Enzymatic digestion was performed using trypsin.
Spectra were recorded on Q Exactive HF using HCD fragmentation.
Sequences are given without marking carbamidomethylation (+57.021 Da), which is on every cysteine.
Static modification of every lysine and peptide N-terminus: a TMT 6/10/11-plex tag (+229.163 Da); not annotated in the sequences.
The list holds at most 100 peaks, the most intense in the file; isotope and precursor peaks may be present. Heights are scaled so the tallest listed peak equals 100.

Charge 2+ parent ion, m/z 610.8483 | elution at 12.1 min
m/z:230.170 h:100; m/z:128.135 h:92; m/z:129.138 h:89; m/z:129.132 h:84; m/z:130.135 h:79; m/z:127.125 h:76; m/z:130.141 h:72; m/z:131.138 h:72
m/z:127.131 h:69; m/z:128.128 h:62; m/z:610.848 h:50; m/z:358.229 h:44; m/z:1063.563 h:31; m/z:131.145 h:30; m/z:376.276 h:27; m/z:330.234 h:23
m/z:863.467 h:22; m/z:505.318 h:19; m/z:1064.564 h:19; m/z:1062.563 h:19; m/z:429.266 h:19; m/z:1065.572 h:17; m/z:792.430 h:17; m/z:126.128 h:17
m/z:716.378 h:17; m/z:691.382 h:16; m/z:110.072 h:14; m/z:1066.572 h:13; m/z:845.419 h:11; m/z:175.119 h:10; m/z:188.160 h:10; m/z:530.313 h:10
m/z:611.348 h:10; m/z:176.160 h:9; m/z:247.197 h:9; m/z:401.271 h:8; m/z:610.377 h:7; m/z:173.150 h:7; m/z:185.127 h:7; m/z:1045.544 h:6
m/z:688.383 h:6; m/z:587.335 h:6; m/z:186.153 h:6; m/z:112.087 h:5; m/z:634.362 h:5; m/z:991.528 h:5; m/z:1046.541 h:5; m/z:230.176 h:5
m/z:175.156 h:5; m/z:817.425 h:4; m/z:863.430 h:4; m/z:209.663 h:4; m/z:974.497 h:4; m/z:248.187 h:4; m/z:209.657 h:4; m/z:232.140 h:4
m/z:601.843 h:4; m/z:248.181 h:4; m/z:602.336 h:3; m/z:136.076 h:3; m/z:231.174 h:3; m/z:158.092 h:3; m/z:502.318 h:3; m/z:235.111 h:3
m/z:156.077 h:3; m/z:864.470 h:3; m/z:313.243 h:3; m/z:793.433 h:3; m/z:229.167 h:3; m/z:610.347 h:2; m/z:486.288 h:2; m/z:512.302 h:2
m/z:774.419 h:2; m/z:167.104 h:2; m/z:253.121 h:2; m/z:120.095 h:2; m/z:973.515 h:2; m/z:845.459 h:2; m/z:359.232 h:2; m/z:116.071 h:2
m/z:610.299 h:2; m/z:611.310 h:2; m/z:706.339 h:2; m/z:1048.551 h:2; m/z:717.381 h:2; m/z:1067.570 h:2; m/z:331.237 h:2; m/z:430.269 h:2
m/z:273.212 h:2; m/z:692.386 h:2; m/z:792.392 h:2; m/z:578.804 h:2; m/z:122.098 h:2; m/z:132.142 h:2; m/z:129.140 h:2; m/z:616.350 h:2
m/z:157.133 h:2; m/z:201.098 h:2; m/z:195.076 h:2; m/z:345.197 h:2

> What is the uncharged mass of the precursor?
The neutral mass is 1219.682 Da, from (m/z − 1.00728) × 2.

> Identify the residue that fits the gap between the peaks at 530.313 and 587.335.
That is a gap of 57.022, so it matches glycine (G) (residue mass 57.021).

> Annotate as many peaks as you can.
y1 376.28 | y2 505.32 | y3 634.36 | y4 691.38 | y5 792.43 | y6 863.47 | b1 358.23 | b2 429.27 | b3 530.31 | b4 587.34 | b5 716.38 | b6 845.42 | y3-H2O 616.35 | y5-H2O 774.42 | y6-H2O 845.46 | b3-H2O 512.30 | a1 330.23 | a2 401.27 | a3 502.32 | a5 688.38 | a6 817.43 | precursor-H2O++ 601.84 | precursor-NH3++ 602.34 | precursor++ 610.85 | intact tag 230.17 | reporter ion 126.13 | reporter ion 127.13 | reporter ion 127.13 | reporter ion 128.13 | reporter ion 128.14 | reporter ion 129.13 | reporter ion 129.14 | reporter ion 129.14 | reporter ion 130.14 | reporter ion 130.14 | reporter ion 131.14 | reporter ion 131.15 | reporter ion 13C 132.14 | intact tag 13C 231.17 | a1 13C 331.24 | b1 13C 359.23 | b2 13C 430.27 | precursor++ 13C 611.35 | y4 13C 692.39 | b5 13C 717.38 | y5 13C 793.43 | y6 13C 864.47

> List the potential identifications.
1. QATGEEK (0.99)

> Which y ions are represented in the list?
y1, y2, y3, y4, y5 and y6.

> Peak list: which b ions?
b1, b2, b3, b4, b5 and b6.

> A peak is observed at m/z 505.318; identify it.
m/z 505.318 corresponds to y2, i.e. the last 2 residues (EK), charge 1+.